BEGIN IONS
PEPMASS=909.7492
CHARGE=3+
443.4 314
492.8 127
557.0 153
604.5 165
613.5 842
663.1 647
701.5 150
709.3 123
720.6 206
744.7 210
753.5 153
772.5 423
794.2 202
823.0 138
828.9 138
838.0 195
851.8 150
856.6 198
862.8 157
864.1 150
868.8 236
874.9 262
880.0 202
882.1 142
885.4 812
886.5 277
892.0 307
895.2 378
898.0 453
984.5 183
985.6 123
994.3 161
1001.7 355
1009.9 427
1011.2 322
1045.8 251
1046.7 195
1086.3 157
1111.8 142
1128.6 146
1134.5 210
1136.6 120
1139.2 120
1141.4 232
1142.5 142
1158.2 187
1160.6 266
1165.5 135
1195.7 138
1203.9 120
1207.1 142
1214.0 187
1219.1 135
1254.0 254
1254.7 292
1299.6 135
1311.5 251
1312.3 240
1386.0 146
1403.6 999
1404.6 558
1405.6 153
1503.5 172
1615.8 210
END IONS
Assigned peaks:
709.3,y7
1141.4,y11
1403.6,y13 +DF
1615.8,y15 +LV
701.5,b7
772.5,b8 +A
885.4,b9 +I
443.4,b9++
984.5,b10 +V
492.8,b10++
557.0,b11++ +Q
613.5,b12++ +L
663.1,b13++ +V
720.6,b14++ +D
794.2,b15++ +F
851.8,b16++ +D
895.2,b17++ +S
1009.9,b19++ +TE
1045.8,b20++ +A
1203.9,b23++ +NDS
1254.0,b24++ +T
1311.5,b25++ +D
886.5,b9 13C
985.6,b10 13C
1142.5,y11 13C
1404.6,y13 13C
Putative peptide: TGDKAPMAIVQLVDFDSTEANDSTDS
How sure: 0.99
Runners-up: none
Monoisotopic mass: 2726.2229 Da
Mass error: +1.1 ppm
Share of listed intensity explained: 54%
Bonds covered: 16 of 25
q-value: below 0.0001
Stretches of unproven order: T1-M7, T18-E19, N21-S23

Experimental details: Species listed for the study: Bathymodiolus thermophilus and Bathymodiolus azoricus. Recorded for this sample: material: gill tissue. The digesting enzyme was trypsin. Fragment tolerance: 0.5 m/z.